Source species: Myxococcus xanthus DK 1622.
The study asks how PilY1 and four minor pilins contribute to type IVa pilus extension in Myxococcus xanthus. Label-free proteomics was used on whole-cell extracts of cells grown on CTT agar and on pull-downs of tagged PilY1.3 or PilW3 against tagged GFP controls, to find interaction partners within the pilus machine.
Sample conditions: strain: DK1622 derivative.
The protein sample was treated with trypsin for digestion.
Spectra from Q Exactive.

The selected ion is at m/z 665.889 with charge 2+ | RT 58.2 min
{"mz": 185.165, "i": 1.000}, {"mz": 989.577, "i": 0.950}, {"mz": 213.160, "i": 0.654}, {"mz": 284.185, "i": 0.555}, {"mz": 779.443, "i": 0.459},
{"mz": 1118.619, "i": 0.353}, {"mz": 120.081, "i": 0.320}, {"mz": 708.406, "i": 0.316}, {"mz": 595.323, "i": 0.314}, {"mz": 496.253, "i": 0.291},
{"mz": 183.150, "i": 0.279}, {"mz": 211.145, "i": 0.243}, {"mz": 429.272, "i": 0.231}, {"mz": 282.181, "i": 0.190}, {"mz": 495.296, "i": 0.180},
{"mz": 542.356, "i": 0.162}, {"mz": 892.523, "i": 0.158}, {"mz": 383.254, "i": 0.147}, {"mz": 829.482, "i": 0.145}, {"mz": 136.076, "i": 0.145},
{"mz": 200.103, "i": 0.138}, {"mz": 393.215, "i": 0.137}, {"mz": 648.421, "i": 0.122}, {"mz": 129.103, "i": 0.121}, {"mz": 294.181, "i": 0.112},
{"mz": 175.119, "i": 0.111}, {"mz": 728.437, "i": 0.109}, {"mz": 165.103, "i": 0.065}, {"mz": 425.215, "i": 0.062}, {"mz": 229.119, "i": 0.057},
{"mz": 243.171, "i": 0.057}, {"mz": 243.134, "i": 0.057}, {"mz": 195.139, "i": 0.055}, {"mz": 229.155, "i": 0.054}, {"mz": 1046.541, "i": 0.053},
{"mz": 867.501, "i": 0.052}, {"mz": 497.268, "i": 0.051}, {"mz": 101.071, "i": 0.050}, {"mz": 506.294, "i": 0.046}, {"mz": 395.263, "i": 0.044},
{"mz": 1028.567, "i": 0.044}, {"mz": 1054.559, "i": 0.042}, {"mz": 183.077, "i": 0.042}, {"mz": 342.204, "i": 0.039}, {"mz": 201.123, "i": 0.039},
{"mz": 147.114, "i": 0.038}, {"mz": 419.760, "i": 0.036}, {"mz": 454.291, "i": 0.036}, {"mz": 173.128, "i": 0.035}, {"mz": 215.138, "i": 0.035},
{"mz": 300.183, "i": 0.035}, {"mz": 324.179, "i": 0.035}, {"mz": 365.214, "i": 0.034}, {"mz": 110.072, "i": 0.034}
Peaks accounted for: 175.119: y1 | 425.215: y3 | 496.253: y4 | 595.323: y5 | 708.406: y6 | 779.443: y7 | 892.523: y8 | 989.577: y9 | 495.296: y9²⁺ | 1118.619: y10 | 213.160: b2 | 342.204: b3 | 185.165: a2 | 183.150: int(PL-CO) | 201.123: int(VE-CO) | 211.145: int(PL) | 229.119: int(VE) | 282.181: int(PLA) | 136.076: Y immonium
Potential peptides: {"IVEPLALVASYR": "99%"}
Formula: C62H103N15O17
Source protein: TonB-dependent receptor (MXAN_6044, Q1CZJ4)
Position in protein: 380-391
Measured neutral mass: 1329.763 Da
Residues the ladder does not order: I1-V2, S10-Y11